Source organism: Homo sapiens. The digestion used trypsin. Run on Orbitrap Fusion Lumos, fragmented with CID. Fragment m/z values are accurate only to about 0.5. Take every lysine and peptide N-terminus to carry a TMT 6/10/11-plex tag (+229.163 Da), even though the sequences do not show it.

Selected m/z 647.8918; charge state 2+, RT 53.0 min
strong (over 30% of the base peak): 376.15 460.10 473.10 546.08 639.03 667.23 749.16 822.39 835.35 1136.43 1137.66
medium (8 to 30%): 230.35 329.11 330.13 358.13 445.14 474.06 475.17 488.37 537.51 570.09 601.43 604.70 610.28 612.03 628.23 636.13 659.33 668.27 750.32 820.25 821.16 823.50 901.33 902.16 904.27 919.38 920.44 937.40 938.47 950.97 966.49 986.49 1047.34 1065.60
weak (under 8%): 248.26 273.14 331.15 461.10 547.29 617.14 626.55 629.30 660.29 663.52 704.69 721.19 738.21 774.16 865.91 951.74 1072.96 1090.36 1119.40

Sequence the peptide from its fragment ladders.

The precursor m/z of 647.8918 at charge 2+ translates to a neutral mass of 1293.769 Da.

Starting from water plus a proton (19.018), the y series reads from the C-terminus:
y1 376.15: +357.13 = K(+229.16)
y2 475.17: +99.02 = V
y3 546.08: +70.91 = A
y4 659.33: +113.25 = L/I
y5 822.39: +163.06 = Y
y6 937.40: +115.01 = D
From the last y ion to the whole peptide (MH+): 357.38 = Q with the terminal +229.16

b ladder as read from the N-terminus, with a proton (1.007) as the base:
b1 358.13: +357.12 = Q with the terminal +229.16
b2 473.10: +114.97 = D
b3 636.13: +163.03 = Y
b4 749.16: +113.03 = L/I
b5 820.25: +71.09 = A
b6 919.38: +99.13 = V
Subtract the last b ion from the whole peptide (MH+, less water): 357.39 = K(+229.16)

Spectrum assigned to QDYIAVK (calc. 1293.770 Da). These steps cannot tell L from I.

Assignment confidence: 0.99
Labelled peaks:
y(1): 376.15
y(2): 475.17
y(3): 546.08
y(4): 659.33
y(5): 822.39
y(6): 937.40
b(1): 358.13
b(2): 473.10
b(3): 636.13
b(4): 749.16
b(5): 820.25
b(6): 919.38
b(6)-H2O: 901.33
a(2): 445.14
a(4): 721.19
precursor-H2O++: 639.03
b(2) iso1: 474.06
y(4) iso1: 660.29
b(4) iso1: 750.32
b(5) iso1: 821.16
y(5) iso1: 823.50
b(6)-H2O iso1: 902.16
b(6) iso1: 920.44
y(6) iso1: 938.47